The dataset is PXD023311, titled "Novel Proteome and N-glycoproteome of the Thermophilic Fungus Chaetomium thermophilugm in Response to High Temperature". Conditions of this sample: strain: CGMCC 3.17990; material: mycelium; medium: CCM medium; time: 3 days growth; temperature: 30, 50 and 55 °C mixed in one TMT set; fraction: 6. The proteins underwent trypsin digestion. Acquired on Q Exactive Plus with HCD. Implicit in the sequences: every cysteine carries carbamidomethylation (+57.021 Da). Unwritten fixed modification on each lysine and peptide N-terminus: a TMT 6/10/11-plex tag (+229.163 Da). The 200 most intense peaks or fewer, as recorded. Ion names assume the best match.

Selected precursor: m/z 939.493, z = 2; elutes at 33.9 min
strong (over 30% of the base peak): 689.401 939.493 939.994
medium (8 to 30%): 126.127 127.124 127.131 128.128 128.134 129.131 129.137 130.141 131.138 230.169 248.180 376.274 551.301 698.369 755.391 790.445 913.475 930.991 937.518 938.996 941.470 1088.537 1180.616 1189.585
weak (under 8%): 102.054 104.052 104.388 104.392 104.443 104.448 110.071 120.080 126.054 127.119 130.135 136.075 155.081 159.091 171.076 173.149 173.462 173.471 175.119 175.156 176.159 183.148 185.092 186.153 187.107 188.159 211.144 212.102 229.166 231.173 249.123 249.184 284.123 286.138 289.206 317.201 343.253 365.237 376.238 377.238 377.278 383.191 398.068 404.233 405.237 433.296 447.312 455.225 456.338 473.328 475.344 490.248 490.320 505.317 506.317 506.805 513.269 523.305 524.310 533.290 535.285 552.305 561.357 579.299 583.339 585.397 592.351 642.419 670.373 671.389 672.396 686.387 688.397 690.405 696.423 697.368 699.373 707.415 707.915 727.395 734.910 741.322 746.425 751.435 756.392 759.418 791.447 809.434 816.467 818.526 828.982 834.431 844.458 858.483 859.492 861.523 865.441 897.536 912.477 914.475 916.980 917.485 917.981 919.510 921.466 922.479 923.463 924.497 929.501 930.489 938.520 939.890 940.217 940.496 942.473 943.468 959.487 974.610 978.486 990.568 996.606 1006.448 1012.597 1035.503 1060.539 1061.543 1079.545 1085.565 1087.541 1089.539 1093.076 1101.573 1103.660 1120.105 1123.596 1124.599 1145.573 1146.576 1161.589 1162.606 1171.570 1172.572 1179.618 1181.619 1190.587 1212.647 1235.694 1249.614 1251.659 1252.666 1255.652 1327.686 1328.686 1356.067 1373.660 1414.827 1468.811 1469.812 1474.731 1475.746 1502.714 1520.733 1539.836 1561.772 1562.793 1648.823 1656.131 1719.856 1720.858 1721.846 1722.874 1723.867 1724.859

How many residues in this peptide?
Length: 12 residues.

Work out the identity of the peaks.
| m/z | ion |
|---|---|
| 939.493 | precursor^2 |
| 939.994 | precursor^2 isotope |
| 689.401 | y4 |
| 230.169 | intact tag |
| 127.131 | reporter |
| 790.445 | y5 |
| 126.127 | reporter |
| 127.124 | reporter |
| 376.274 | y1 |
| 129.131 | reporter |
| 128.128 | reporter |
| 128.134 | reporter |
| 755.391 | b5 |
| 130.141 | reporter |
| 941.470 | b6 |
| 1088.537 | b7 |
| 129.137 | reporter |
| 913.475 | a6 |
| 937.518 | y6 |
| 131.138 | reporter |
| 1189.585 | b8 |
| 551.301 | b3 |
| 698.369 | b4 |
| 1180.616 | y8 |
| 930.991 | precursor-H2O^2 isotope |
| 120.080 | Imm-F |
| 1190.587 | b8 isotope |
| 690.405 | y4 isotope |
| 523.305 | a3 |
| 930.489 | precursor-H2O^2 |
| 404.233 | b2 |
| 942.473 | b6 isotope |
| 317.201 | b1 |
| 1089.539 | b7 isotope |
| 1123.596 | y7 |
| 938.520 | y6 isotope |
| 1327.686 | y9 |
| 1181.619 | y8 isotope |
| 791.447 | y5 isotope |
| 914.475 | a6 isotope |
| 756.392 | b5 isotope |
| 940.496 | precursor^2 2nd isotope |
| 1060.539 | a7 |
| 670.373 | a4 |
| 505.317 | y2 |
| 159.091 | Imm-W |
| 1328.686 | y9 isotope |
| 1161.589 | a8 |
| 289.206 | a1 |
| 1502.714 | b11 |
| 699.373 | b4 isotope |
| 592.351 | y3 |
| 1124.599 | y7 isotope |
| 1561.772 | y11 |
| 671.389 | y4-H2O |
| 377.278 | y1 isotope |
| 1061.543 | a7 isotope |
| 552.305 | b3 isotope |
| 231.173 | intact tag isotope |
| 506.317 | y2 isotope |
| 376.238 | a2 |
| 1172.572 | b8-H2O isotope |
| 249.123 | int. FT |
| 1171.570 | b8-H2O |
| 130.135 | reporter |
| 943.468 | b6 2nd isotope |
| 524.310 | a3 isotope |
| 1373.660 | b10 |
| 533.290 | b3-H2O |
| 185.092 | int. PS |
| 405.237 | b2 isotope |
| 727.395 | a5 |
| 672.396 | y4-H2O isotope |
| 102.054 | Imm-E |
| 377.238 | a2 isotope |
| 923.463 | b6-H2O |
| 919.510 | y6-H2O |
| 286.138 | int. TPS |
| 127.119 | reporter |

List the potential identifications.
SSFFGWFTPSEK (99%)

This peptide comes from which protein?
Mitochondrial import inner membrane translocase subunit TIM50 (CTHT_0074700, G0SI68, Chaetomium thermophilum), residues 503 to 514.

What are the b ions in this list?
b1, b2, b3, b4, b5, b6, b7, b8, b10 and b11.

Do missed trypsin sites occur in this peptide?
None were missed.

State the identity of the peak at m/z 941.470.
The peak at m/z 941.470 belongs to b6, i.e. the first 6 residues (SSFFGW), charge 1+.